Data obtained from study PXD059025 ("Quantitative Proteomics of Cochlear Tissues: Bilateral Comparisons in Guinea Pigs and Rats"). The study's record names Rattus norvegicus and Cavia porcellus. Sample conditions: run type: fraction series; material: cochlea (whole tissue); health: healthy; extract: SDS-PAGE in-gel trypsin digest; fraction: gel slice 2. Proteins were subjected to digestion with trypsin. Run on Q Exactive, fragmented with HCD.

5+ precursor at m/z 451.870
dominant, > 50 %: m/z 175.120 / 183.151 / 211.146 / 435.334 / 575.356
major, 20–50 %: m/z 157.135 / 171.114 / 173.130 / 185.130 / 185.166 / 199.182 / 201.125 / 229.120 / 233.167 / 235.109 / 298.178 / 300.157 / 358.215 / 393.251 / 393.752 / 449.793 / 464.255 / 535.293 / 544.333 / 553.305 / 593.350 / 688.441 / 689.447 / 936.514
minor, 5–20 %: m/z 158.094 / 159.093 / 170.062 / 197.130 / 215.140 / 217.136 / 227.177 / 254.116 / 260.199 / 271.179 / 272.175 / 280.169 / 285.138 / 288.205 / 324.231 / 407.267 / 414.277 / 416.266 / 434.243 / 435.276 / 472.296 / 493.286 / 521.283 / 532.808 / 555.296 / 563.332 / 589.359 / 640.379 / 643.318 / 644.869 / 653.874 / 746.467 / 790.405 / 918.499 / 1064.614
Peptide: PLSPSALIAVEIKGPTHHFIK
Confidence in the match: 0.90
Mods: none | Matched intensity: 33% | Bond coverage: 10 of 20 | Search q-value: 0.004 | Stretches of unproven order: P1-L2, P4-A6, L7-V10, G14-H17, I20-K21
Fragment ions: 260.199 = y2 +IK, 407.267 = y3 +F, 544.333 = y4 +H, 936.514 = y8, 1064.614 = y9 +K, 532.808 = y9(2+), 589.359 = y10(2+) +I, 653.874 = y11(2+) +E, 211.146 = b2 +PL, 298.178 = b3 +S, 553.305 = b6 +PSA, 918.499 = y8-H2O, 644.869 = y11-H2O(2+), 280.169 = b3-H2O, 464.255 = b5-H2O, 535.293 = b6-H2O, 183.151 = a2, 300.157 = internal AVE